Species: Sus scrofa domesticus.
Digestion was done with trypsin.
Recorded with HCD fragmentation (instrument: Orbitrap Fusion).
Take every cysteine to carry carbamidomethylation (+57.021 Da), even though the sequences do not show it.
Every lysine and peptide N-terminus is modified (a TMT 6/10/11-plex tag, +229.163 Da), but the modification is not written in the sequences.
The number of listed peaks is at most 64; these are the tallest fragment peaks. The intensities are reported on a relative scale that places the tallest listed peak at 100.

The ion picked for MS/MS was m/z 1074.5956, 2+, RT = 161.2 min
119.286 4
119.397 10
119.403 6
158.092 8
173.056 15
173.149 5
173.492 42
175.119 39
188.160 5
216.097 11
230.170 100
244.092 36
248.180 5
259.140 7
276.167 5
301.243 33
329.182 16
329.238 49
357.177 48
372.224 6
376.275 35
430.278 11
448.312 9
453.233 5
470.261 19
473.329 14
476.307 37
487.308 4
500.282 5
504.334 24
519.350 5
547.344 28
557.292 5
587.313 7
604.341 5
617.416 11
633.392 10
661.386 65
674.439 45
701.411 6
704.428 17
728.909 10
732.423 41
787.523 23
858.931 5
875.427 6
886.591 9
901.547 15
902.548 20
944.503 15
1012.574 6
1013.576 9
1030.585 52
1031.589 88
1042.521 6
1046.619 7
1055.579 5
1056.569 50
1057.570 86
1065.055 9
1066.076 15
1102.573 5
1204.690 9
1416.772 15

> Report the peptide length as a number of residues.
A total of 16 residues.

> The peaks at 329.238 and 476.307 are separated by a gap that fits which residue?
Observed 147.069, residue mass 147.068, matched to phenylalanine (F).

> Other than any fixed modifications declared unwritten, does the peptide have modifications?
No, there is none to report.

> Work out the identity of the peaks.
230.170 tag ion, 301.243 a1, 329.238 b1, 376.275 y1, 448.312 a2, 476.307 b2, 487.308 y2-NH3, 504.334 y2, 519.350 a3, 547.344 b3, 617.416 y3, 633.392 a4, 661.386 b4, 674.439 y4, 704.428 a5, 732.423 b5, 787.523 y5, 886.591 y6, 944.503 b7, 1046.619 y7, 1066.076 prec-NH3++, 1102.573 b9, 1204.690 y9, 1416.772 y11

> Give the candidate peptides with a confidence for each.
{"VFANAPDSACVIGLQK": "99%"}

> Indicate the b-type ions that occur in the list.
b1, b2, b3, b4, b5, b7 and b9.

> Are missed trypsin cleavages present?
None present.

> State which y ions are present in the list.
y1, y2, y3, y4, y5, y6, y7, y9 and y11.